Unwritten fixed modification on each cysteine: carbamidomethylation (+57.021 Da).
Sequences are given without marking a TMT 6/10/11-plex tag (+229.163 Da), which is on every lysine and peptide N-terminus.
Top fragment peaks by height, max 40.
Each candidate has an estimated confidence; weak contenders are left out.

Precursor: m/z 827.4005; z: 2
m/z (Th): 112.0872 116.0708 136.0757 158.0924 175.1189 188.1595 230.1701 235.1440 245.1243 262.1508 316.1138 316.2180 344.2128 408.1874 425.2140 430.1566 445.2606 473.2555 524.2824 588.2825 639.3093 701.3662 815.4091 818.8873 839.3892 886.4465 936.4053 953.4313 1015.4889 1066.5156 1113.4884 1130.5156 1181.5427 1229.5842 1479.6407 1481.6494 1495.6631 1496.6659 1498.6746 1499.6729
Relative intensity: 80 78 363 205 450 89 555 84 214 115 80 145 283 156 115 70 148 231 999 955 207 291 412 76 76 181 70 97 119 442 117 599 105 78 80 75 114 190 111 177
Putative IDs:
- NEDLNAEDVYSR: very high, 99%
PTMs: only the fixed ones
Elemental formula: C66[13C]4H109N18[15N]O27
Precursor mass error: +1.2 ppm
Observed mass: 1652.786 Da
Stretches of unproven order: none
Matched peaks: 112.0872 is imm. R-NH3; 136.0757 is imm. Y; 158.0924 is y_1-NH3; 175.1189 is y_1; 230.1701 is cleaved tag; 245.1243 is y_2-NH3; 262.1508 is y_2; 316.1138 is int AED; 316.2180 is a_1; 344.2128 is b_1; 408.1874 is y_3-NH3; 425.2140 is y_3; 430.1566 is int NAED; 445.2606 is a_2; 473.2555 is b_2; 524.2824 is y_4; 588.2825 is b_3; 639.3093 is y_5; 701.3662 is b_4; 815.4091 is b_5; 818.8873 is parent-NH3++; 839.3892 is y_7; 886.4465 is b_6; 936.4053 is y_8-NH3; 953.4313 is y_8; 1015.4889 is b_7; 1066.5156 is y_9; 1113.4884 is b_8-NH3; 1130.5156 is b_8; 1181.5427 is y_10; 1229.5842 is b_9

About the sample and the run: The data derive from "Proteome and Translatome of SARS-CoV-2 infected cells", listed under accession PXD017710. The sample comes from Homo sapiens. Sample conditions: run type: fraction series; material: cells; fraction: 1. Enzyme used for proteolysis: trypsin. Which instrument and fragmentation? Q Exactive HF and HCD.